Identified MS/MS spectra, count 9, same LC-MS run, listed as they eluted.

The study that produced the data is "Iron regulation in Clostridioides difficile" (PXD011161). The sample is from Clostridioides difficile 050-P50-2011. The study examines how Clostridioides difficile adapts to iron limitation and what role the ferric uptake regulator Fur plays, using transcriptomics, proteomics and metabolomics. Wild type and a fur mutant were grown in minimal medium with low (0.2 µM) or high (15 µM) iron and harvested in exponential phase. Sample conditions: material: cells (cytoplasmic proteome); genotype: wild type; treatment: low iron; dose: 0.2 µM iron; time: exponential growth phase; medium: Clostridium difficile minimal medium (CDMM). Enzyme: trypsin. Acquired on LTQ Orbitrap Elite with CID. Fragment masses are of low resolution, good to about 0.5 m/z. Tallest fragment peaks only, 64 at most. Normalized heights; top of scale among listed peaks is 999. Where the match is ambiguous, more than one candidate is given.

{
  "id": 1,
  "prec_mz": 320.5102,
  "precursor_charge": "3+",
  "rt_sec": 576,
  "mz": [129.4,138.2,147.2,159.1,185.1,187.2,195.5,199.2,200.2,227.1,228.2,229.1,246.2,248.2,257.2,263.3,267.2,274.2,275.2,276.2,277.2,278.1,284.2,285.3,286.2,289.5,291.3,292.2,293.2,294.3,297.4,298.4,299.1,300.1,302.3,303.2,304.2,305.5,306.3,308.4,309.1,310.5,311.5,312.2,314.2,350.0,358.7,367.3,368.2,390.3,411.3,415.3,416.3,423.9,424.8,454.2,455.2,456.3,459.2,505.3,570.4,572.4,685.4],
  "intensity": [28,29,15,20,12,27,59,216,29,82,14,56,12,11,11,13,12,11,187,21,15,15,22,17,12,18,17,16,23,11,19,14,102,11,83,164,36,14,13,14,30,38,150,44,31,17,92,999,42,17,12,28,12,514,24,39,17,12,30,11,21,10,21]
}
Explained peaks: 138.2: y2++; 199.2: a2; 227.1: b2; 275.2: y2; 367.3: y6++; 423.9: y7++; 570.4: b5; 685.4: b6
Peptide: LINNDDKK
Confidence: 0.99
Next best: none
Modifications: none; Chemical formula: C40H70N12O15; Error: +0.4 ppm; Taxon: Clostridioides difficile

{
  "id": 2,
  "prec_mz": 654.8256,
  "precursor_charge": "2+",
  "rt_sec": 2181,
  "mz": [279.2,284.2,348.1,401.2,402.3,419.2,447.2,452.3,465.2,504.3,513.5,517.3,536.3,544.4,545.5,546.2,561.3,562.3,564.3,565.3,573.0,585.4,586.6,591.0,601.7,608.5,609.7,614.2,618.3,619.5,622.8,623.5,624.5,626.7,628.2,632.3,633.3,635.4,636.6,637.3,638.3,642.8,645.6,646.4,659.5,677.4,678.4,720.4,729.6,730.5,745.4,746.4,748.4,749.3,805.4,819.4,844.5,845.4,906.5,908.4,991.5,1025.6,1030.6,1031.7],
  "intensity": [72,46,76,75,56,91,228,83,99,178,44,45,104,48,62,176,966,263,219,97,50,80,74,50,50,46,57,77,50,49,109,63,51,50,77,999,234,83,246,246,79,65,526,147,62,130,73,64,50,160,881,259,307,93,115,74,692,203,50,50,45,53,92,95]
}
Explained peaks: 279.2: b2; 348.1: b3-H2O; 447.2: y4; 465.2: b4; 504.3: y5; 536.3: a5; 546.2: b5-H2O; 561.3: y6; 562.3: y6 M+1; 564.3: b5; 565.3: b5 M+1; 632.3: y7; 633.3: y7 M+1; 645.6: parent-H2O++; 659.5: b6-H2O; 677.4: b6; 678.4: b6 M+1; 720.4: a7; 745.4: y8; 746.4: y8 M+1; 748.4: b7; 749.3: b7 M+1; 805.4: b8; 844.5: y9; 845.4: y9 M+1; 1030.6: y11
Peptide: YDSVVIAGGNDAK
Confidence: 0.99
Next best: none
Modifications: none; Chemical formula: C56H89N15O21; Error: +0.7 ppm

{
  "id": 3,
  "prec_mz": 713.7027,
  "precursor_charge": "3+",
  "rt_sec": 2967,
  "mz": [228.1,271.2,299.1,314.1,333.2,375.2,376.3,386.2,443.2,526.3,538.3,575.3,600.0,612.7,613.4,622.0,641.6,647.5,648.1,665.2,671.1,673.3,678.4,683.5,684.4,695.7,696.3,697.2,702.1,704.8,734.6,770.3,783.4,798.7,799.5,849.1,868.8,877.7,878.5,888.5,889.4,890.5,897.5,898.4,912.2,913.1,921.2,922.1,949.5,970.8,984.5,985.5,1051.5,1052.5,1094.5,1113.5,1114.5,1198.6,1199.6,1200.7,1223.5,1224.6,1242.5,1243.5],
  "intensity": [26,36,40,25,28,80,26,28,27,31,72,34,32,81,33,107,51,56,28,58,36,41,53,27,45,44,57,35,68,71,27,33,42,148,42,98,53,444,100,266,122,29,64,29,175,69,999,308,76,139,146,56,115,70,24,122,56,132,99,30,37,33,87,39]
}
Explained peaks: 299.1: b4; 386.2: b5; 443.2: b6; 734.6: y13++; 798.7: y15++; 849.1: y16++; 877.7: y17++; 888.5: b11; 889.4: b11 M+1; 912.2: y18-H2O++; 921.2: y18++; 970.8: y19++; 1051.5: y9; 1052.5: y9 M+1
Peptide: AGAVSGTGATDSIANTTFEIKK
Confidence: 0.99
Next best: none
Modifications: none; Chemical formula: C91H151N25O34; Error: +0.3 ppm

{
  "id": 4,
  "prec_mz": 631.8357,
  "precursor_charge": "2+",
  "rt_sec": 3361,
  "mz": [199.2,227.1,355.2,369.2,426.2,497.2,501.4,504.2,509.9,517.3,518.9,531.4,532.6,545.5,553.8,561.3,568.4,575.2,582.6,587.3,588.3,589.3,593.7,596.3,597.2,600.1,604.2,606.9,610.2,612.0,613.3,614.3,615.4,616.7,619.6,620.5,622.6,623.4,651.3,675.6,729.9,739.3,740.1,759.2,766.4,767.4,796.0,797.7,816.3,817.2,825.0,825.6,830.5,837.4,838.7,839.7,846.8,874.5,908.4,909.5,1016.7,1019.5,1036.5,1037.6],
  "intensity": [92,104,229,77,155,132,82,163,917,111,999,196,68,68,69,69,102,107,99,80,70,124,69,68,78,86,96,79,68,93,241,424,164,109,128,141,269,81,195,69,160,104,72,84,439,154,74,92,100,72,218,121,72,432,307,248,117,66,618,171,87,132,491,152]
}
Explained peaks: 199.2: a2; 227.1: b2; 355.2: b3; 426.2: b4; 497.2: b5; 504.2: y4; 509.9: y9-H2O++; 518.9: y9++; 575.2: y10++; 651.3: y5; 759.2: b7; 766.4: y6; 767.4: y6 M+1; 837.4: y7; 874.5: b8; 908.4: y8; 909.5: y8 M+1; 1019.5: y9-NH3; 1036.5: y9; 1037.6: y9 M+1
Peptide: LIQAADFDIEK
Confidence: 0.99
Next best: none
Modifications: none; Chemical formula: C57H91N13O19; Error: +1.1 ppm; Taxon: Clostridioides difficile

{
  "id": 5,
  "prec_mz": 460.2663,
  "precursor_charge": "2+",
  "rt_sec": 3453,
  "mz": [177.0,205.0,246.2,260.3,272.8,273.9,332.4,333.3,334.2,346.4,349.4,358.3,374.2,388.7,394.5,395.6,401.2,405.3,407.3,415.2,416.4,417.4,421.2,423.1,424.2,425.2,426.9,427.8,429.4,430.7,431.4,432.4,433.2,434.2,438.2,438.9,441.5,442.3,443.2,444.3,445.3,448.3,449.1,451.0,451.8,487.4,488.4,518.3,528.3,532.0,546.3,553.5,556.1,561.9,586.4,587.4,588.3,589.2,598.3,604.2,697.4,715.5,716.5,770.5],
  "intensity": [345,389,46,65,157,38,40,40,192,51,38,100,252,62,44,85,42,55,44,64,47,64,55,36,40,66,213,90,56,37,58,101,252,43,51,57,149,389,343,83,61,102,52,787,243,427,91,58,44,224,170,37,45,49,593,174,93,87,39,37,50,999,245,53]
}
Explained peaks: 177.0: a2; 205.0: b2; 260.3: y2; 334.2: b3; 358.3: y6++; 374.2: y3; 415.2: b4-H2O; 433.2: b4; 434.2: b4 M+1; 451.0: parent-H2O++; 487.4: y4; 488.4: y4 M+1; 518.3: a5; 528.3: b5-H2O; 546.3: b5; 586.4: y5; 587.4: y5 M+1; 697.4: y6-H2O; 715.5: y6; 716.5: y6 M+1
Peptide: GFEVLNLK
Confidence: 0.99
Next best: none
Modifications: none; Chemical formula: C43H70N10O12; Error: +0.6 ppm; Taxon: Clostridioides difficile

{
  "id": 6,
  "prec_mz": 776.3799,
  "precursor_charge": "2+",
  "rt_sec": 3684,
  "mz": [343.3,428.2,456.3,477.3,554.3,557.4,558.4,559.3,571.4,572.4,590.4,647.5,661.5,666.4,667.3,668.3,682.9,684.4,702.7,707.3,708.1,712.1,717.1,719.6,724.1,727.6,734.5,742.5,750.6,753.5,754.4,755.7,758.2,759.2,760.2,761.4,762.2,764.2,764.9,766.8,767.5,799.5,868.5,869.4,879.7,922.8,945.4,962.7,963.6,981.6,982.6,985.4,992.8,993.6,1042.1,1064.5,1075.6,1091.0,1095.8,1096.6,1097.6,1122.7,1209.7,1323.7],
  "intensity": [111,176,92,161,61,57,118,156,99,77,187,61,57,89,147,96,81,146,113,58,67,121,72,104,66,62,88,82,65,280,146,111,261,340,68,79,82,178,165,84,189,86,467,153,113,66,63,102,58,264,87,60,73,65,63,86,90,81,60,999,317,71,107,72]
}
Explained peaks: 343.3: b3; 428.2: a4; 456.3: b4; 477.3: y4; 554.3: b5-NH3; 571.4: b5; 590.4: y5; 666.4: b6-H2O; 667.3: b6-NH3; 684.4: b6; 753.5: y6; 754.4: y6 M+1; 767.5: parent-H2O++; 799.5: b7; 868.5: y7; 869.4: y7 M+1; 945.4: b8-NH3; 981.6: y8; 982.6: y8 M+1; 1075.6: b9; 1096.6: y9; 1097.6: y9 M+1; 1209.7: y10; 1323.7: y11
Peptide: LDNIDLDYLNESK
Confidence: 0.99
Next best: none
Modifications: none; Chemical formula: C67H106N16O26; Error: -0.8 ppm

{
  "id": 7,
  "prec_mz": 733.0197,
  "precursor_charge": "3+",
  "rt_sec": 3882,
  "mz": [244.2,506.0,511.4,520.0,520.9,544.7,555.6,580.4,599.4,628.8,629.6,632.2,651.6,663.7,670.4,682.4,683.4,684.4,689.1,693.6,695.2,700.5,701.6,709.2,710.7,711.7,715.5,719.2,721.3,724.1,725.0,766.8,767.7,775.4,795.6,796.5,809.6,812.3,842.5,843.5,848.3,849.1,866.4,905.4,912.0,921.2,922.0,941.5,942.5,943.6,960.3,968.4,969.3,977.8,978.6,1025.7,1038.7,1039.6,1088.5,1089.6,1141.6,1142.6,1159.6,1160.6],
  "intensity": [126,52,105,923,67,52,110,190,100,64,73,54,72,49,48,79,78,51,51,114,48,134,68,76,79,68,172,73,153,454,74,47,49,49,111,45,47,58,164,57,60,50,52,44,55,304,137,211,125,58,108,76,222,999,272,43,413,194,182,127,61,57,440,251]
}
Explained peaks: 244.2: y2; 520.0: y9++; 555.6: y10++; 580.4: b10++; 599.4: y5; 693.6: y12++; 812.3: b7; 842.5: y7; 843.5: y7 M+1; 912.0: b16-H2O++; 921.2: b16++; 941.5: y8; 942.5: y8 M+1; 969.3: y17++; 977.8: b17++; 1025.7: y18++; 1038.7: y9; 1039.6: y9 M+1; 1088.5: b9; 1089.6: b9 M+1; 1141.6: b10-H2O; 1159.6: b10; 1160.6: b10 M+1
Peptide: FLSDEGYEFAPVDQNQIPK
Confidence: 0.99
Next best: none
Modifications: none; Chemical formula: C100H145N23O33; Error: -0.1 ppm

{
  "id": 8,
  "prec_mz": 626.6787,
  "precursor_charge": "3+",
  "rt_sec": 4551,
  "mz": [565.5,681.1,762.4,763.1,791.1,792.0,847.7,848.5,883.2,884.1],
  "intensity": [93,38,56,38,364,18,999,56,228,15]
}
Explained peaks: 565.5: y15+++ or y10-NH3++; 681.1: y12++; 762.4: y13++; 791.1: y14++; 847.7: y15++; 883.2: y16++
Peptide: IALGYTLDEIENAVTKK
Confidence: 0.90
Next best: none
Modifications: none; Chemical formula: C84H140N20O28; Error: -0.2 ppm

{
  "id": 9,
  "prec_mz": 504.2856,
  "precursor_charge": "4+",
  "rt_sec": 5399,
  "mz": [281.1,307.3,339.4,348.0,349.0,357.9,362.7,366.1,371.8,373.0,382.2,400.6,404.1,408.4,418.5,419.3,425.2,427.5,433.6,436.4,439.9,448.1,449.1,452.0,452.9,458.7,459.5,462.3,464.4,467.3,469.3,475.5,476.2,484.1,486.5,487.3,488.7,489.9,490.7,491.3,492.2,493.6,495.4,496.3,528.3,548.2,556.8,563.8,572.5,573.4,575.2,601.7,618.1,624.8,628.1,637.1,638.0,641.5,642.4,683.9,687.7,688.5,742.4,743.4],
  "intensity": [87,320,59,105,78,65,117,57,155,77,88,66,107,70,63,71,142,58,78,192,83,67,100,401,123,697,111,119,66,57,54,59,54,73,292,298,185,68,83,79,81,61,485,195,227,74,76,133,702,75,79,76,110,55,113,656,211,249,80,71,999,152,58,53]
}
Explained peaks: 371.8: b6++; 382.2: b3-NH3 or y10+++; 425.2: y11+++; 436.4: b7++; 452.0: y8++; 458.7: y12+++; 528.3: b4; 556.8: b9++; 572.5: y10++; 637.1: y11++; 641.5: b5; 642.4: b5 M+1; 687.7: y12++; 742.4: b6
Peptide: LREEITEQISALNELKK
Confidence: 0.98
Next best: none
Modifications: none; Chemical formula: C87H152N24O30; Error: +1.3 ppm